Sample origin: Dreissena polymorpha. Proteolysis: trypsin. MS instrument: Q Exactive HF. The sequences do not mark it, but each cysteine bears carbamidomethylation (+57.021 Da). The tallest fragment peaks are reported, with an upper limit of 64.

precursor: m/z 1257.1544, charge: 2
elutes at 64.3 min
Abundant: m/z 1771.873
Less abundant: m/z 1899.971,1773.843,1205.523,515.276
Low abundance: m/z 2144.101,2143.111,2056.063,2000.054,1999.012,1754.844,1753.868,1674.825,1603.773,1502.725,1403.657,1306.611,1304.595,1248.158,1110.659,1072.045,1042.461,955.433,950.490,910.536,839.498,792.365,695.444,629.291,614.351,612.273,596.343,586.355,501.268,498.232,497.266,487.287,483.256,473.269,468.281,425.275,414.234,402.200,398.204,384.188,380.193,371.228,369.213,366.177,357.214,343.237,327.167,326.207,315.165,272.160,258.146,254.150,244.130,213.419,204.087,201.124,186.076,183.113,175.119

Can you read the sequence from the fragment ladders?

The neutral mass calculated from the precursor m/z 1257.1544 and charge 2+ is 2512.294 Da.

Reading from the C-terminal end, the y series starts at water plus a proton (19.018):
y1 175.119: +156.101 = R
y(n) 629.291: +454.172 = residues not identified by this step
y(n) 792.365: +163.074 = Y
y(n) 955.433: +163.068 = Y
y(n) 1042.461: +87.028 = S
y(n) 1205.523: +163.062 = Y
y(n) 1304.595: +99.072 = V
y(n) 1403.657: +99.062 = V
y(n) 1502.725: +99.068 = V
y(n) 1603.773: +101.048 = T
y(n) 1674.825: +71.052 = A
y(n) 1771.873: +97.048 = P
y(n) 1899.971: +128.098 = K
y(n) 2056.063: +156.092 = maybe R, or G + V; order not shown
y(n) 2143.111: +87.048 = S
Subtracting the last y ion from MH+: 370.19 = residues not identified by this step

b-ion ladder, read starting at the N-terminus, from a single proton (1.007):
b2 201.124: +200.117 = maybe L/I + S, or T + V; order not shown
b3 272.160: +71.036 = A
b4 371.228: +99.068 = V
b6 515.276: +144.048 = maybe G + S; order not shown
b7 614.351: +99.075 = V
b9 839.498: +225.147 = maybe K + P; order not shown
b10 910.536: +71.038 = A
b12 1110.659: +200.123 = maybe L/I + S, or T + V; order not shown

b 515.276 plus y 2056.063 differs from the neutral mass plus two protons by 57.03 = G

Sequence with mass gaps: <gap 200.117>AVSGVKPATVVVYSYY<gap 454.172>R.

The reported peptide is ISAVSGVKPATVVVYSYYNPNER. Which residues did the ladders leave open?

IS accounts for the 200.117 gap (calc. 200.116).
NPNE accounts for the 454.172 gap (calc. 454.181).
Total: 2512.296 Da calculated, 2512.294 Da from the precursor.

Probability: 0.99
Identified fragments: 175.119 y(1); 183.113 b(2)-H2O; 201.124 b(2); 244.130 int. VSG; 254.150 b(3)-H2O; 258.146 int. SAV; 272.160 b(3); 315.165 int. AVSG; 343.237 a(4); 369.213 int. PATV; 371.228 b(4); 468.281 int. PATVV; 487.287 a(6); 497.266 b(6)-H2O; 498.232 y(4)-NH3; 515.276 b(6); 586.355 a(7); 596.343 b(7)-H2O; 612.273 y(5)-NH3; 614.351 b(7); 629.291 y(5); 792.365 y(6); 839.498 b(9); 910.536 b(10); 950.490 y(16)²⁺; 955.433 y(7); 1042.461 y(8); 1072.045 y(19)²⁺; 1110.659 b(12); 1205.523 y(9); 1248.158 precursor-H2O²⁺; 1304.595 y(10); 1403.657 y(11); 1502.725 y(12); 1603.773 y(13); 1674.825 y(14); 1753.868 y(15)-H2O; 1754.844 y(15)-NH3; 1771.873 y(15); 1899.971 y(16); 1999.012 y(17); 2056.063 y(18); 2143.111 y(19); 2144.101 y(19) iso1